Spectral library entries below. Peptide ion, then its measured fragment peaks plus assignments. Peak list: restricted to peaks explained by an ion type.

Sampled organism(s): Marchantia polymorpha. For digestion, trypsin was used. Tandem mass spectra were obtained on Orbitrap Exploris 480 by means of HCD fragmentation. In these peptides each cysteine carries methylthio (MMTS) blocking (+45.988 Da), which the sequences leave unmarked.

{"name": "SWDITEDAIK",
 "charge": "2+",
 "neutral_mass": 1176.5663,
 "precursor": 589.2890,
 "mzs": [129.102,130.086,147.112,159.091,187.144,197.128,201.123,215.139,229.118,231.097,246.123,260.196,274.118,302.114,316.113,326.171,330.166,331.233,344.183,346.123,389.144,417.161,446.259,575.300,676.350,789.434,904.460],
 "intensities": [10,9,20,10,47,3,12,22,7,6,100,10,42,7,5,3,7,13,6,17,25,16,11,8,36,20,73],
 "ion": ["y1-H2O","y1-NH3","y1","immonium W","IT-CO internal","IT-H2O internal","DI-CO internal","IT internal","DI internal","TE internal","a2","y2","b2","WD internal","EDA internal","ITE-H2O internal","y6-NH3^2","y3","ITE internal","TED internal","b3","TEDA internal","y4","y5","y6","y7","y8"]}
Match probability: 99%

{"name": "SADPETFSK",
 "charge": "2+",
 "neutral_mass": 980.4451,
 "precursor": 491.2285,
 "mzs": [120.081,129.102,130.086,131.081,147.113,159.076,185.092,187.071,199.107,213.087,216.134,227.102,234.144,274.103,310.138,328.150,342.128,345.676,354.681,381.212,443.176,475.218,482.260,562.246,593.288,611.300,690.345,708.355,823.381],
 "intensities": [6,16,6,100,10,65,7,3,5,5,3,10,15,16,5,10,3,3,31,12,5,3,21,4,5,13,7,71,21],
 "ion": ["immonium F","y1-H2O","y1-NH3","a2","y1","b2","DP-CO internal","AD internal","PE-CO internal","DP internal","y2-H2O","PE internal","y2","b3","PET-H2O internal","PET internal","DPE internal","y6-H2O^2","y6^2","y3","DPET internal","PETF internal","y4","PETFS internal","y5-H2O","y5","y6-H2O","y6","y7"]}
Match probability: 99%